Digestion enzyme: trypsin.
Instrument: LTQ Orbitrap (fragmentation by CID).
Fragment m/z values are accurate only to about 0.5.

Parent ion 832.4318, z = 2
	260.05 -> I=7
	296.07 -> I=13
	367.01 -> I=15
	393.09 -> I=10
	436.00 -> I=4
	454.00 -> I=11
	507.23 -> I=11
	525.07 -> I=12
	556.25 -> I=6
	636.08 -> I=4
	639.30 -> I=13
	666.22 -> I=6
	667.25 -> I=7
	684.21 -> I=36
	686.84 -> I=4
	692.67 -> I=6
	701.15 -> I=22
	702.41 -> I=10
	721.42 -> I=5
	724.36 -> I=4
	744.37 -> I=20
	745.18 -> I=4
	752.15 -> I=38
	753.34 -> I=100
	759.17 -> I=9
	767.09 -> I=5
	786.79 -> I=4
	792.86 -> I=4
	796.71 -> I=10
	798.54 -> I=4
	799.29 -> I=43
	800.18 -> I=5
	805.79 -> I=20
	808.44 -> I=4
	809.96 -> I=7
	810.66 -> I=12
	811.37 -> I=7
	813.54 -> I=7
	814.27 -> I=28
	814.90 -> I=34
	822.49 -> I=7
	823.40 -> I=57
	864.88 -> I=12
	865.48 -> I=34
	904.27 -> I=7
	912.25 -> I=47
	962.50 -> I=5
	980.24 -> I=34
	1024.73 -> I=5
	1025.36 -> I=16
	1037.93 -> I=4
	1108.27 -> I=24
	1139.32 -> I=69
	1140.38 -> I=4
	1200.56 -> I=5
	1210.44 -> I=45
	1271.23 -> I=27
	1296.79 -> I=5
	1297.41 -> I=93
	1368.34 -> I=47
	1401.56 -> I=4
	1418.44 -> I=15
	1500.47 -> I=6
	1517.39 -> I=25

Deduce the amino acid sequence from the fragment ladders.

Given a precursor m/z of 832.4318 and a charge of 2+, the neutral mass equals 1662.849 Da.

y series, C-terminal end first, starting from the mass of water plus a proton (19.018):
y? 393.09: +374.07 = residues not identified by this step
y? 556.25: +163.16 = Y
y? 684.21: +127.96 = K/Q
y? 799.29: +115.08 = D
y? 912.25: +112.96 = L/I
y? 1025.36: +113.11 = L/I
y? 1139.32: +113.96 = N
y? 1210.44: +71.12 = A
y? 1297.41: +86.97 = S
y? 1368.34: +70.93 = A
From the final y ion to the whole peptide (MH+): 295.52 = residues not identified by this step

The b series goes from the N-terminus, and its starting value is a proton (1.007):
b? 296.07: +295.06 = residues not identified by this step
b? 367.01: +70.94 = A
b? 454.00: +86.99 = S
b? 525.07: +71.07 = A
b? 639.30: +114.23 = N
b? 752.15: +112.85 = L/I
b? 865.48: +113.33 = L/I
b? 980.24: +114.76 = D
b? 1108.27: +128.03 = K/Q
b? 1271.23: +162.96 = Y
b? 1418.44: +147.21 = F
b? 1517.39: +98.95 = V
MH+ minus water minus the last b ion: 128.46 = K/Q

These steps get as far as [295.06]ASANLLD(K/Q)YFV(K/Q), leaving the gaps open. I and L are not distinguished.

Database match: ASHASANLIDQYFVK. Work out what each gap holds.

- ASH: calculated 295.128, observed 295.06
Its calculated mass is 1662.837 Da, and the precursor gives 1662.849.

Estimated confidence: near certain
What each peak is: 753.34 is y13^2+ | 1297.41 is y11 | 1139.32 is y9 | 823.40 is prec-18^2+ | 912.25 is y7 | 1368.34 is y12 | 1210.44 is y10 | 799.29 is y6 | 752.15 is b8 | 684.21 is y5 | 980.24 is b10 | 865.48 is b9 | 1271.23 is b12 | 1517.39 is b14 | 1108.27 is b11 | 744.37 is y13-18^2+ | 1025.36 is y8 | 1418.44 is b13 | 367.01 is b4 | 639.30 is b7 | 296.07 is b3 | 525.07 is b6 | 454.00 is b5 | 507.23 is b6-18 | 393.09 is y3 | 796.71 is y14^2+ | 759.17 is b14^2+ | 667.25 is y5-17 | 556.25 is y4 | 666.22 is y5-18 | 1500.47 is b14-17 | 800.18 is y6 isotope | 1401.56 is b13-17 | 436.00 is b5-18 | 1140.38 is y9 isotope